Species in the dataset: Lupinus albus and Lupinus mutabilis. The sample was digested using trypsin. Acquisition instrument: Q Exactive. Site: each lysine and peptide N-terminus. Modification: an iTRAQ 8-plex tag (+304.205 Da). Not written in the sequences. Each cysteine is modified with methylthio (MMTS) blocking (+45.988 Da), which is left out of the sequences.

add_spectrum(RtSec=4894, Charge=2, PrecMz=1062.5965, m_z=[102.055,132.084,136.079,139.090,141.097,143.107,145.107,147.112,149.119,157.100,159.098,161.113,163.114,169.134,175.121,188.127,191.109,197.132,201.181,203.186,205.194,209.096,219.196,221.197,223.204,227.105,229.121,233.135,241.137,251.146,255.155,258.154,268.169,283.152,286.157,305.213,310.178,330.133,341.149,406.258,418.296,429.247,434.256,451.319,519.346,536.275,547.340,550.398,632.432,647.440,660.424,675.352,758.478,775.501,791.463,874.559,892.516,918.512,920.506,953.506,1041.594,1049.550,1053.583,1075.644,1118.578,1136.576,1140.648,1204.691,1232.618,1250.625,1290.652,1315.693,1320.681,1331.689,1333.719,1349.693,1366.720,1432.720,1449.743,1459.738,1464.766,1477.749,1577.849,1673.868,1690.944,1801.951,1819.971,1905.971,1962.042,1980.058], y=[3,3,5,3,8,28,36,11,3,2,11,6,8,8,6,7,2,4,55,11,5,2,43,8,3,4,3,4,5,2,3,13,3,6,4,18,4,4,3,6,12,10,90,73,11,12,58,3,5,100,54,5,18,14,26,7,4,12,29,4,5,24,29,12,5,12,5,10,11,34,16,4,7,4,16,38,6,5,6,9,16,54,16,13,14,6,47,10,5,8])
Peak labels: y1 +K (451.319) | y3 +PV (647.440) | y4 +Q (775.501) | y5 +V (874.559) | y7 +SN (1075.644) | y8 +E (1204.691) | y9 +E (1333.719) | y10 +M (1464.766) | y11 +L (1577.849) | y12 +I (1690.944) | b1 +E (434.256) | b2 +I (547.340) | b3 +L (660.424) | b4 +M (791.463) | b5 +E (920.506) | b6 +E (1049.550) | b7 +S (1136.576) | b8 +N (1250.625) | b9 +V (1349.693) | b10 +Q (1477.749) | b12 +PV (1673.868) | y4-NH3 (758.478) | b7-H2O (1118.578) | b8-H2O (1232.618) | b9-H2O (1331.689) | b10-H2O (1459.738) | a1 (406.258) | a2 (519.346) | a3 (632.432) | a5 (892.516) | precursor-H2O²⁺ (1053.583) | immonium E (102.055) | whole tag (305.213)
Suggested sequence: EILMEESNVQPVK [confident, 99%]
Modifications: only the fixed ones; Matched intensity: 61%; Backbone bonds with an ion: 11 of 12; Order not shown by the fragments: P11-V12